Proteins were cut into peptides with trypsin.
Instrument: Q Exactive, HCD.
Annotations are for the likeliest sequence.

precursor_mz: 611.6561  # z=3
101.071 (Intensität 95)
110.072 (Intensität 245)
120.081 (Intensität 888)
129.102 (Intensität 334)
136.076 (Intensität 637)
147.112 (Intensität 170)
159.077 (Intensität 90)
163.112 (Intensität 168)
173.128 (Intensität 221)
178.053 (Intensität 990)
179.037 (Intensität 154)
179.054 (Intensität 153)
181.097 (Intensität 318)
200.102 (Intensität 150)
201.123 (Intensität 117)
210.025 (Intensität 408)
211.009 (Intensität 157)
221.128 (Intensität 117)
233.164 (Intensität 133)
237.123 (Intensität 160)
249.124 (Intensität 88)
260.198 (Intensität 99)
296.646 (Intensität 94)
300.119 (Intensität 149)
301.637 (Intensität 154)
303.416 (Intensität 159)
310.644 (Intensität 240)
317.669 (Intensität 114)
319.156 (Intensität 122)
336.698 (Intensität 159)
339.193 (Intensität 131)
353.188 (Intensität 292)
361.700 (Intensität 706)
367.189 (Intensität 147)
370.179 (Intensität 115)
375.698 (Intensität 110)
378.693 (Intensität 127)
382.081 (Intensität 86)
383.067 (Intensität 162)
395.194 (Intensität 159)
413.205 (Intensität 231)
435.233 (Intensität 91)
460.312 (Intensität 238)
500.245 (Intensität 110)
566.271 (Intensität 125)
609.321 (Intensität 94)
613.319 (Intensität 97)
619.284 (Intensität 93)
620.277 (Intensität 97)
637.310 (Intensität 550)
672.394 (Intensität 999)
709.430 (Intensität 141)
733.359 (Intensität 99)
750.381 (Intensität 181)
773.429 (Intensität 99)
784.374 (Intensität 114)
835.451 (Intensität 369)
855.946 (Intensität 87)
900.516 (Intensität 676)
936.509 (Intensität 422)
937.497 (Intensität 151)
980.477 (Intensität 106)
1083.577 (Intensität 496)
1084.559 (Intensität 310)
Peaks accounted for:
m/z 110.07: imm. H
m/z 120.08: imm. F
m/z 129.10: y1-H2O
m/z 136.08: imm. Y
m/z 147.11: y1
m/z 173.13: SL-CO internal
m/z 201.12: SL internal
m/z 221.13: FT-CO internal
m/z 249.12: FT internal
m/z 260.20: y2
m/z 300.12: PDS internal
m/z 310.64: b6-NH3(2+)
m/z 319.16: b6(2+)
m/z 336.70: y6(2+)
m/z 367.19: b7-NH3(2+)
m/z 375.70: b7(2+)
m/z 413.21: PDSL internal
m/z 460.31: y4
m/z 566.27: b5
m/z 619.28: b6-H2O
m/z 620.28: b6-NH3
m/z 637.31: b6
m/z 672.39: y6
m/z 733.36: b7-NH3
m/z 750.38: b7
m/z 835.45: y7
m/z 936.51: y8
m/z 980.48: b9-H2O
m/z 1083.58: y9
Sequences that fit:
* HKEGNAIFTYPDSLIK (secure)
Mods: none | Theoretical neutral mass: 1831.9468 Da | Mass error: -0.2 ppm | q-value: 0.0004 | Measured neutral mass: 1831.946 Da | Order not fixed by the main ion series: H1-N5, P11-D12, S13-L14